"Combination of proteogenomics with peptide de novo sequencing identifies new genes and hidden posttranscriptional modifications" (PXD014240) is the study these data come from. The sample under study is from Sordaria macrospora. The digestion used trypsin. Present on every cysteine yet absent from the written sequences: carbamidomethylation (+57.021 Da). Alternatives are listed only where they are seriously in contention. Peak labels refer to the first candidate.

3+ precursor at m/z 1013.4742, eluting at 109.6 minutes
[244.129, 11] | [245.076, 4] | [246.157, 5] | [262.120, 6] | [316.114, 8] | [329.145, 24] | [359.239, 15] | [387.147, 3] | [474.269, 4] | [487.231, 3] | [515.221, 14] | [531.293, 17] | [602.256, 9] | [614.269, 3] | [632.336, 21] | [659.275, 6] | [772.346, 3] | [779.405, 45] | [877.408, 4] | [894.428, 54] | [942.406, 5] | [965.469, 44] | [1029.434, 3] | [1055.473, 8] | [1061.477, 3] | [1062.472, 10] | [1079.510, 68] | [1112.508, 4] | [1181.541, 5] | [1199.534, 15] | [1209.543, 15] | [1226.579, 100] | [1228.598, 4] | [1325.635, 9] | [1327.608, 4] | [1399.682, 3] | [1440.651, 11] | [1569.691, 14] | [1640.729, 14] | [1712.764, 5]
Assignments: {"y2": 246.157, "y3": 359.239, "y4": 474.269, "y5": 531.293, "y6": 632.336, "y7": 779.405, "y8": 894.428, "y9": 965.469, "y10": 1079.510, "y11": 1226.579, "y12": 1325.635, "y13": 1440.651, "y14": 1569.691, "y15": 1640.729, "b3": 329.145, "b4": 515.221, "b5": 602.256, "b6": 659.275, "b8": 942.406, "b9": 1029.434, "b11": 1199.534, "b12": 1327.608, "y8-NH3": 877.408, "y10-NH3": 1062.472, "y11-NH3": 1209.543, "b11-H2O": 1181.541, "a4": 487.231, "internal ED": 245.076, "internal FN": 262.120, "internal AED": 316.114, "internal AAED": 387.147}
Peptide: AEQWSGPWSGLQAAEDVFNADFTGDIAR, probability 99%
Formula: C135H192N36O45; Calculated mass: 3037.3842 Da; Intensity explained: 93%; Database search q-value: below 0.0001; From protein: Xaa-Pro aminopeptidase (SMACR_07000, A0A8S8ZN88); Position in protein: 170-197; Species: Sordaria macrospora; Measured neutral mass: 3037.401 Da